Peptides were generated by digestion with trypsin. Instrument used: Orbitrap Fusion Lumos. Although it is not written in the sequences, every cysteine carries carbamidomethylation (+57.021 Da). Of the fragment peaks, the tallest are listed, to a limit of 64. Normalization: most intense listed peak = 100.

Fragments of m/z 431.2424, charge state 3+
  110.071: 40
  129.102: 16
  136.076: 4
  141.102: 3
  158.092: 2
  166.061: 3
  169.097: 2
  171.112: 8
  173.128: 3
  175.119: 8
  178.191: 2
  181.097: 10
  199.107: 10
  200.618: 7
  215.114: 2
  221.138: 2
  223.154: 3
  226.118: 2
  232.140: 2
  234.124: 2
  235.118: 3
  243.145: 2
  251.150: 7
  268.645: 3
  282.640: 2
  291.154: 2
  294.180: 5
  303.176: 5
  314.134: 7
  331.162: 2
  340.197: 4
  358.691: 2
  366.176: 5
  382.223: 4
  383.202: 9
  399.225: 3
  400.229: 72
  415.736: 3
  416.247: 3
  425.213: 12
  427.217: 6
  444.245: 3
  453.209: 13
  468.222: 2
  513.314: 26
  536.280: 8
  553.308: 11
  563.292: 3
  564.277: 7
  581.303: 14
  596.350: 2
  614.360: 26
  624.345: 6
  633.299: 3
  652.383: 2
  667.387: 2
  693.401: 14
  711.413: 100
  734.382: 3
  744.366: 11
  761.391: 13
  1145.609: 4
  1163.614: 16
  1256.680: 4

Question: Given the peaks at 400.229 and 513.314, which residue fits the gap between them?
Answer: The spacing of 113.085 matches leucine or isoleucine (L/I), whose residue mass is 113.084.

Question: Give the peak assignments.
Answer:
mz,ion
110.071,imm(H)
141.102,internal PA-CO
158.092,y1-NH3
169.097,internal PA
175.119,y1
199.107,b2-NH3
200.618,y4 2+
215.114,y2-NH3
223.154,internal LH-CO
226.118,internal PAG
232.140,y2
235.118,internal HP
251.150,internal LH
282.640,b5-NH3 2+
291.154,b5 2+
303.176,y3
314.134,b3-NH3
331.162,b3
366.176,internal DLH
383.202,y4-NH3
400.229,y4
415.736,y8-H2O 2+
416.247,a4
427.217,b4-NH3
444.245,b4
453.209,internal SDLH
513.314,y5
553.308,a5
563.292,b5-H2O
564.277,b5-NH3
581.303,b5
596.350,y6-H2O
614.360,y6
693.401,y7-H2O
711.413,y7
761.391,b7-H2O
1145.609,y11-H2O
1163.614,y11

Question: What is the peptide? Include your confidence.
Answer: KSDLHPTLPAGR (99%)